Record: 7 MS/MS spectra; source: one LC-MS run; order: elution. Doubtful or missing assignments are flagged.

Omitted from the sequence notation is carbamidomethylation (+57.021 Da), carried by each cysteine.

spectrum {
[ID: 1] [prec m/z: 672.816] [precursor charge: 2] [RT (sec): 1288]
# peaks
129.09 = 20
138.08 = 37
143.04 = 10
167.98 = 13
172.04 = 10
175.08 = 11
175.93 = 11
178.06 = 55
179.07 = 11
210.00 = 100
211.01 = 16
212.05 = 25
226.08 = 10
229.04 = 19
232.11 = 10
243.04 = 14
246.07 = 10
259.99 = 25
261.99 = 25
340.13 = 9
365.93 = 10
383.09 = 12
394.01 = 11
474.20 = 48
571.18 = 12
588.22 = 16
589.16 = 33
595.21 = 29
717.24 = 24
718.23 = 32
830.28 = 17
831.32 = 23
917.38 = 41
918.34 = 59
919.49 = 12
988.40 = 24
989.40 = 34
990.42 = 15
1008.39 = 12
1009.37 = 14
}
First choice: GGNQASLENGNAGR
Reliability: 99%
Lower-ranked matches: nothing close
Chemical formula: C51H85N21O22
Peak assignments: y1 +R (175.08), y2 +G (232.11), y5 +GNA (474.20), y6 +N (588.22), y7 +E (717.24), y8 +L (830.28), y9 +S (917.38), y10 +A (988.40), b3 +GGN (229.04), y6-NH3 (571.18), b3-NH3 (212.05), b4-NH3 (340.13)

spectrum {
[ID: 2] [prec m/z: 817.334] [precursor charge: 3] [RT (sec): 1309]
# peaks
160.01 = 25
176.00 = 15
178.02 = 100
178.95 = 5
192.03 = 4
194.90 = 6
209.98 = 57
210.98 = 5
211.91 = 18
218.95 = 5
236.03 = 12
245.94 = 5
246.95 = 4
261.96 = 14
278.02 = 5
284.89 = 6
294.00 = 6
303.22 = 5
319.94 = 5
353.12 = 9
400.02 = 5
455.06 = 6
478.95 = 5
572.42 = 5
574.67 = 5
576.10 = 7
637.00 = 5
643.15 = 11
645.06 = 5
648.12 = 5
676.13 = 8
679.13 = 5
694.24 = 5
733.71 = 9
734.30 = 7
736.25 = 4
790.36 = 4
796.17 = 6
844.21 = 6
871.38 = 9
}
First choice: unidentified

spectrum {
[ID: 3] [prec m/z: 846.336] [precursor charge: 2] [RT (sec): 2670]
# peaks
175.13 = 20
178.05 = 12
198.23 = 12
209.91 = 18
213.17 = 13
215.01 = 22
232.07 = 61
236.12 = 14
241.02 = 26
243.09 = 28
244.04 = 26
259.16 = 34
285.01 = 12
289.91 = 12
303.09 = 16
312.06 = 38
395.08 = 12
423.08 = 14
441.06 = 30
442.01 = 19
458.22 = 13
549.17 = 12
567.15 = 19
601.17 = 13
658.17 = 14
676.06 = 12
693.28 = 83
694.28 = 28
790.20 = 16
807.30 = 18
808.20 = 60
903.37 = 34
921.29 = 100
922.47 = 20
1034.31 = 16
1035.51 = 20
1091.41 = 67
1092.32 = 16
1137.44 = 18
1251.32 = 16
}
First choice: APESDTGDEDQDQER
Reliability: 55%
Lower-ranked matches: anything else, 45%
Peak assignments: y1 +R (175.13), y6 (790.20), y8 +DE (1034.31), y9 +G (1091.41), b6 (601.17), b7 +G (658.17), y9+i (1092.32)

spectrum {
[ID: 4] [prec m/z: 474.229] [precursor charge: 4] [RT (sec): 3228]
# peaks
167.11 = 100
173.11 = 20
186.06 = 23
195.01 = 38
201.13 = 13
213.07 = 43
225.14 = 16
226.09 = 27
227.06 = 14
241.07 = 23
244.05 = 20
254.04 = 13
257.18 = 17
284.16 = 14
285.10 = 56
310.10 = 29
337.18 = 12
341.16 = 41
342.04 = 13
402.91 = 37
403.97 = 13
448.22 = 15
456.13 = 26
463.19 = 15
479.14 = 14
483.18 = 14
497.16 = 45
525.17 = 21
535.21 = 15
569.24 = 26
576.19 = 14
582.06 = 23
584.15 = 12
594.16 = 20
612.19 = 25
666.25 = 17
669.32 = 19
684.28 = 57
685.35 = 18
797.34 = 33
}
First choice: DGAHHVESLHQAQAEHK
Reliability: 20%
Lower-ranked matches: SEAQVPQGQEAQVEEHK, 20%; anything else, 60%
More than one peptide fits the precursor and some of the fragments.
Peak assignments for the first candidate: y2 +HK (284.16), y5 +QAE (612.19), b2 +DG (173.11), b3 +A (244.05), y6-NH3 (666.25), b3-H2O (226.09)

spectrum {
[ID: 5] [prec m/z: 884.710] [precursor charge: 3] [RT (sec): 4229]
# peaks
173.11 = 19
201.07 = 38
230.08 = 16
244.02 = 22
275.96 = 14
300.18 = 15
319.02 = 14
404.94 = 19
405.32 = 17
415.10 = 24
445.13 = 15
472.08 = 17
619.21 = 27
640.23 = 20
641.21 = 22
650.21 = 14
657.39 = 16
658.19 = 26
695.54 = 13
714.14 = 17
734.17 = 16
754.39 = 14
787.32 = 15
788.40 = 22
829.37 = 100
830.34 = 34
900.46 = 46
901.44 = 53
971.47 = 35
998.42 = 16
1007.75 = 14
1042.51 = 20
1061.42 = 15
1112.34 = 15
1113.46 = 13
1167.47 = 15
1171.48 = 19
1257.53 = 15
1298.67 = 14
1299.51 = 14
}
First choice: not identified

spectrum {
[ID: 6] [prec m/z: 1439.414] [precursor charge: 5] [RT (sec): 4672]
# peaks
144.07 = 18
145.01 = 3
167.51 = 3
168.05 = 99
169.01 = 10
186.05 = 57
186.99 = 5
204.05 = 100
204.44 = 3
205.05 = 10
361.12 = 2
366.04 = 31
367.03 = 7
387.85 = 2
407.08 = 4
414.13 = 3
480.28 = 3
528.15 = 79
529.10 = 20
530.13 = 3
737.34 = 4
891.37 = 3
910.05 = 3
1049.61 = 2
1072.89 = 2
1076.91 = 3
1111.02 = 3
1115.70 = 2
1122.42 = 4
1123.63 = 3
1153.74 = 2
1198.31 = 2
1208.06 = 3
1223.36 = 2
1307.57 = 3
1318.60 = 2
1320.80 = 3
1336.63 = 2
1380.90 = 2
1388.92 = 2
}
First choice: unassigned

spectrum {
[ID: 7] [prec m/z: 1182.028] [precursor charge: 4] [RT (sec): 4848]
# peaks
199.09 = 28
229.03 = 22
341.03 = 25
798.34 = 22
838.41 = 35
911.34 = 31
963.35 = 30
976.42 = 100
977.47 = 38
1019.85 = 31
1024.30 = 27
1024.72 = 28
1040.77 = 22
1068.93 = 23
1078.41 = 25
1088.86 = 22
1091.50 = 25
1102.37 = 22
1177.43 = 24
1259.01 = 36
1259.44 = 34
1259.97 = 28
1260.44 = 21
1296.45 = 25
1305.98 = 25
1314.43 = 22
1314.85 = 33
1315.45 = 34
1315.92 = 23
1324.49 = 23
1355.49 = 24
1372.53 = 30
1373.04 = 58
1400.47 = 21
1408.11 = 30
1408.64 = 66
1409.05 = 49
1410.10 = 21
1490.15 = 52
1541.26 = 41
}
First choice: unknown

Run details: Enzyme used for proteolysis: trypsin. The method of fragmentation was HCD. Fragment masses are of low resolution, good to about 0.5 m/z.